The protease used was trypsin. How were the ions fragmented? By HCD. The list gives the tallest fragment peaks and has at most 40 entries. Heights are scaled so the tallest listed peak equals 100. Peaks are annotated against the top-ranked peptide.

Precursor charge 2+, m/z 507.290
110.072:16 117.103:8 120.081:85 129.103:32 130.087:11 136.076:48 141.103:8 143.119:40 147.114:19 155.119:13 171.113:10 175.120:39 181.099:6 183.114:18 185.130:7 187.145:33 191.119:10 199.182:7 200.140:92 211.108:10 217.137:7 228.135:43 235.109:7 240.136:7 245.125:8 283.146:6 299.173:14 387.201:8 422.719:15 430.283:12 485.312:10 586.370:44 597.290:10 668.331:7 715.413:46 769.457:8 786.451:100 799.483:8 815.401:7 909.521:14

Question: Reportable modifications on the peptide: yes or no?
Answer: No, there is none to report.

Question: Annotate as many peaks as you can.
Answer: 175.12 = y1 +R; 430.28 = y4 +ALA; 586.37 = y6 +GV; 715.41 = y7 +E; 786.45 = y8 +A; 228.14 = b2 +NL; 299.17 = b3 +A; 211.11 = b2-NH3; 200.14 = a2; 143.12 = int(VA-CO); 171.11 = int(VA); 185.13 = int(LA)

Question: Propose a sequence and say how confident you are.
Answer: NLAEGVALAR, probability 0.99

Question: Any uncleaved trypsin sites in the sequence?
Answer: Zero missed sites.

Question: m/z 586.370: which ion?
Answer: The ion y6 accounts for m/z 586.370: the last 6 residues (GVALAR), charge 1+.